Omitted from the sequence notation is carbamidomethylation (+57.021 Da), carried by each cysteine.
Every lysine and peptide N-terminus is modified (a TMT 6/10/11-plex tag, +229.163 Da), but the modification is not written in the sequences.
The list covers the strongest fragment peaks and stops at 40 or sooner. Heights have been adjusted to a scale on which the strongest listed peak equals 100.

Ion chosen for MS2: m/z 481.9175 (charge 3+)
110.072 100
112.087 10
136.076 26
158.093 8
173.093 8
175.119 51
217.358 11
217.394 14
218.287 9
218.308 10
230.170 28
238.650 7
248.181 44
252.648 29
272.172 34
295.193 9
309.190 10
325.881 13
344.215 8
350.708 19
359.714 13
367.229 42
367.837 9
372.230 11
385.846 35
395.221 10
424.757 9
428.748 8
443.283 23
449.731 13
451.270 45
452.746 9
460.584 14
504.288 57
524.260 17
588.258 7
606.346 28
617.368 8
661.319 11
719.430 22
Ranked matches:
#1 NVYLHEM(+15.99)HR [secure]
Mods: oxidation on M7
Formula: C60[13C]4H99N18[15N]O17S
Theoretical neutral mass: 1442.7292 Da
Precursor mass error: +1.0 ppm
Intensity explained: 43%
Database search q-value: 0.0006
Neutral mass: 1442.731 Da
Order taken from the database: E6-H8
What each peak is:
ion	m/z
immonium H	110.072
immonium R-NH3	112.087
immonium Y	136.076
y1-NH3	158.093
y1	175.119
tag ion	230.170
b1	344.215
b5^2	428.748
b2	443.283
precursor-CH4SO^3	460.584
y4-CH4SO	524.260
y4	588.258
b3	606.346
y5-CH4SO	661.319
b4	719.430

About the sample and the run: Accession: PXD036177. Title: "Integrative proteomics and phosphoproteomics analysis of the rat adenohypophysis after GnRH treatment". Sample species: Rattus norvegicus. Protease: trypsin. Instrument used: Q Exactive HF. Fragmentation used: HCD.